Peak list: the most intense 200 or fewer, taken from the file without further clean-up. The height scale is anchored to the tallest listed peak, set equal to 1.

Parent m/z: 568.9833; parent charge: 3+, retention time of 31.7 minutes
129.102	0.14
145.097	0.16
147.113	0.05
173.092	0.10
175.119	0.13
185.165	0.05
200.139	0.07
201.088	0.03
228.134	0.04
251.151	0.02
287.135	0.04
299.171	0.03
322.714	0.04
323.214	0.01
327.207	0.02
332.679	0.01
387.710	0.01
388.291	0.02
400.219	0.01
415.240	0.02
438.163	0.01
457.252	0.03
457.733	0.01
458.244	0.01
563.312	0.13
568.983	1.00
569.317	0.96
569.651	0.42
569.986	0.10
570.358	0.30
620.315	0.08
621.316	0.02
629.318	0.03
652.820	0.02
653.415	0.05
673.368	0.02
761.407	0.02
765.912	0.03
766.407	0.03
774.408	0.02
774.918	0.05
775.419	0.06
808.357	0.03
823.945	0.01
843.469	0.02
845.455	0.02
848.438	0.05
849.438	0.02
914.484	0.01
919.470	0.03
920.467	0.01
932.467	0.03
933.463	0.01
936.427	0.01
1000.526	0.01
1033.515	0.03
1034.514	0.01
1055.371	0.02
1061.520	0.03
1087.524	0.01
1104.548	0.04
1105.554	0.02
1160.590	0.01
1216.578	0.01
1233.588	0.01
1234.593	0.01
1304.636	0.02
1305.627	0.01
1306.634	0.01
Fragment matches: 175.119 -> y1 +R, 322.714 -> y5++, 774.918 -> y14++, 673.368 -> b6, 774.408 -> b7 +T, 387.710 -> b7++, 845.455 -> b8 +A, 932.467 -> b9 +S, 1061.520 -> b10 +E, 1160.590 -> b11 +V, 765.912 -> b14++ +LTR, 415.240 -> y3-NH3, 843.469 -> y7-NH3, 766.407 -> y14-NH3++, 457.733 -> b9-H2O++, 563.312 -> p-NH3+++, 568.983 -> p+++, 323.214 -> y5++ M+1, 569.317 -> p+++ M+1, 569.651 -> p+++ M+2, 569.986 -> p+++ M+3, 775.419 -> y14++ M+1, 933.463 -> b9 M+1
Best candidate: RTQSSLTASEVLTRR, probability 0.99
Formula: C69H125N25O25; Theoretical neutral mass: 1703.9278 Da; Precursor mass error: +0.1 ppm; Bonds covered: 8 of 14; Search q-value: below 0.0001
Further peaks fit a co-eluting peptide: TANLAEANASEEDKIK, charge 3, m/z 568.62; its peaks: 147.113 -> y1, 173.092 -> b2, 287.135 -> b3, 388.291 -> y3, 400.219 -> b4, 761.407 -> y6, 848.438 -> y7, 919.470 -> y8, 1033.515 -> y9, 1104.548 -> y10, 1233.588 -> y11, 1304.636 -> y12

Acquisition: The sample originates from Mus musculus. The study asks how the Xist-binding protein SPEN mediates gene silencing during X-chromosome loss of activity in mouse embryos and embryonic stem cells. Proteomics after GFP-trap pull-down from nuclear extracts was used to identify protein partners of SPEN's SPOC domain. Sample details: material: nuclear extract; extract: GFP-trap immunoprecipitate. Proteins were proteolysed with trypsin. Acquired on Q Exactive HF-X with HCD.